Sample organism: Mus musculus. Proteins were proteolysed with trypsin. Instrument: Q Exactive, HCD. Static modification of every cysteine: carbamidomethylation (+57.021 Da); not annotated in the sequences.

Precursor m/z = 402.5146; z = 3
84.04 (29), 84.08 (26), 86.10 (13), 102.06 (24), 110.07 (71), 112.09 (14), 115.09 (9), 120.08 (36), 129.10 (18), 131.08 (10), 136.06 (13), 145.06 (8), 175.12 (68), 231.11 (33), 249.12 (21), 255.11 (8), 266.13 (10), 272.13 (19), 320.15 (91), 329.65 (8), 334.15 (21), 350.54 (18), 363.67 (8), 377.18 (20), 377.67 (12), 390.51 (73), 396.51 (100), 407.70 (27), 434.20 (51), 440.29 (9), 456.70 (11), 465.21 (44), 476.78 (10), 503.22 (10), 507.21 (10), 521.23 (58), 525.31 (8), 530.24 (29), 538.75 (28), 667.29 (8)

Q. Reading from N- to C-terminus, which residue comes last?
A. Arginine [R].

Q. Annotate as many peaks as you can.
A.
175.12  y1
377.18  y3
434.20  y4
521.23  y5
329.65  y6++
407.70  y7++
465.21  y8++
538.75  y9++
272.13  y2-H2O
503.22  y5-H2O
456.70  y8-NH3++
530.24  b4-H2O
667.29  b5-H2O
334.15  b5-H2O++
377.67  b6-H2O++
507.21  b9-H2O++
102.06  a1
249.12  a2
396.51  parent-H2O+++
145.06  int(SG)
84.04  imm. E-H2O
110.07  imm. H
112.09  imm. R-NH3
120.08  imm. F

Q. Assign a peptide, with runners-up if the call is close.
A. EFDRHSGSDR
Estimated confidence: secure

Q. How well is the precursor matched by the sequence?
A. The computed m/z is 402.5146; the error is therefore -0.1 ppm.